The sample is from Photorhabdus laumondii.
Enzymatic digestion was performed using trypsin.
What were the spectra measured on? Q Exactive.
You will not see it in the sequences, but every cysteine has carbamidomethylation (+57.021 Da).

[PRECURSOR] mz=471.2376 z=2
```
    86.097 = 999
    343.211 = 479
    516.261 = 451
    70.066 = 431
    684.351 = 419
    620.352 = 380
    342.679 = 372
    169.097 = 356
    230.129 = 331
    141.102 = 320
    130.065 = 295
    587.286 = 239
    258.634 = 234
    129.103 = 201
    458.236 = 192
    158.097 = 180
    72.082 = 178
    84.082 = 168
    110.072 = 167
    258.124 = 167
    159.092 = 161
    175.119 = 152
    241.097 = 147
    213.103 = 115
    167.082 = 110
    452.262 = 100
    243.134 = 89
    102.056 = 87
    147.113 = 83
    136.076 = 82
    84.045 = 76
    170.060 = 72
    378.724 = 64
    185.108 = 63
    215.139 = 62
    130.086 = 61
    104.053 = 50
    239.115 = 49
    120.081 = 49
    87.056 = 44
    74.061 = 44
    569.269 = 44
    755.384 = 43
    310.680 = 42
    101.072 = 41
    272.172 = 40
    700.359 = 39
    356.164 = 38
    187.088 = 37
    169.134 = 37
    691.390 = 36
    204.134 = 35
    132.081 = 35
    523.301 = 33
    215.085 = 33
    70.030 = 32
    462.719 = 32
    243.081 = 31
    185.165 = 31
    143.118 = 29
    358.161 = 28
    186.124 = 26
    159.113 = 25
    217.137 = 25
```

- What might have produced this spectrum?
  WAPAPM[Oxidation]PR (near certain)

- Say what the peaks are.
  70.07 P immonium | 104.05 M immonium | 159.09 W immonium | 175.12 y1+ | 230.13 a2+ | 258.12 b2+ | 258.63 y4++ | 272.17 y2+ | 310.68 y6-CH4SO++ | 342.68 y6++ | 452.26 y4-CH4SO+ | 516.26 y4+ | 523.30 y5-CH4SO+ | 620.35 y6-CH4SO+ | 684.35 y6+ | 691.39 y7-CH4SO+ | 755.38 y7+

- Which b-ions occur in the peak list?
  b2.